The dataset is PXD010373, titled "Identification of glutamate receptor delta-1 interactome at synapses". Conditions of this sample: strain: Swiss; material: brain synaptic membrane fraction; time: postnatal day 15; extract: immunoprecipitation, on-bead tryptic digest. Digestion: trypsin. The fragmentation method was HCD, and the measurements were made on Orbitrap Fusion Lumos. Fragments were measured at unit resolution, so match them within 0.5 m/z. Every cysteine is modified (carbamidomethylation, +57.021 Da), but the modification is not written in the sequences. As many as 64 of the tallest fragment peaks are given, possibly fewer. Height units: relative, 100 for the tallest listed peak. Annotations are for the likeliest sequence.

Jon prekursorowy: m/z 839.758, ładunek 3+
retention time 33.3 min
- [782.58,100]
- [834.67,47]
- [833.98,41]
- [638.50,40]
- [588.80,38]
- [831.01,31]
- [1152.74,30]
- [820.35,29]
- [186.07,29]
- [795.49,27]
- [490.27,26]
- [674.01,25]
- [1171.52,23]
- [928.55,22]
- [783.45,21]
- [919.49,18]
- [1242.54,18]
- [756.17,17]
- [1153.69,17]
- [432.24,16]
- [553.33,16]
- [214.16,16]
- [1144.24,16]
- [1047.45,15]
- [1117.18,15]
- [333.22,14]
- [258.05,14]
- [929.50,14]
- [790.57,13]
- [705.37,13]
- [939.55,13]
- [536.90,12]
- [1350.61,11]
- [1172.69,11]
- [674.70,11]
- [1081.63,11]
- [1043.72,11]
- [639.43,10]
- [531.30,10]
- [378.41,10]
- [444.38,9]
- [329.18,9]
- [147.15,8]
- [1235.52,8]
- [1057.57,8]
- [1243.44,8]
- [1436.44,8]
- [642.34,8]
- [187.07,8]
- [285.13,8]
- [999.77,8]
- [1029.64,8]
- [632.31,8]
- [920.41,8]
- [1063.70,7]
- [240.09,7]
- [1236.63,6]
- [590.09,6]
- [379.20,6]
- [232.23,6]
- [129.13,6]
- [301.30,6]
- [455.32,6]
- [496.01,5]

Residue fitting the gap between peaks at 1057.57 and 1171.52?
Taking the difference yields 113.95, in agreement with asparagine (N), residue mass 114.04.

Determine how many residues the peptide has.
The peptide is 24 residues long.

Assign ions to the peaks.
y2+: 232.23
y3+: 333.22
y4+: 432.24
y5+: 531.30
y9+: 928.55
y10+: 1057.57
y11+: 1171.52
y12+: 1242.54
y20++: 1081.63
y21++: 1117.18
y22++: 1152.74
b2+: 214.16
b3+: 285.13
b9++: 496.01
b10++: 553.33
b11++: 588.80
b12++: 638.50
b13++: 674.01
b20++: 1043.72
y6-NH3+: 642.34
a2+: 186.07
y7+ or y15-NH3++: 756.17
b15++ or y8-H2O+: 795.49
precursor-H2O+++: 833.98
y9+ iso1: 929.50
y11+ iso1: 1172.69
y12+ iso1: 1243.44

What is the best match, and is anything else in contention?
  NVAANHRINDAVANEDGPQVVTGR [99%]

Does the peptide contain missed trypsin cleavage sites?
Missed sites: 1, after R7.

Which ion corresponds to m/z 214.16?
You are looking at b2+ at m/z 214.16, which corresponds to the first 2 residues (NV), charge 1+.

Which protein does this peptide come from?
Membrane-associated phosphatidylinositol transfer protein 2 (Pitpnm2, Q6ZPQ6), residues 986 to 1009.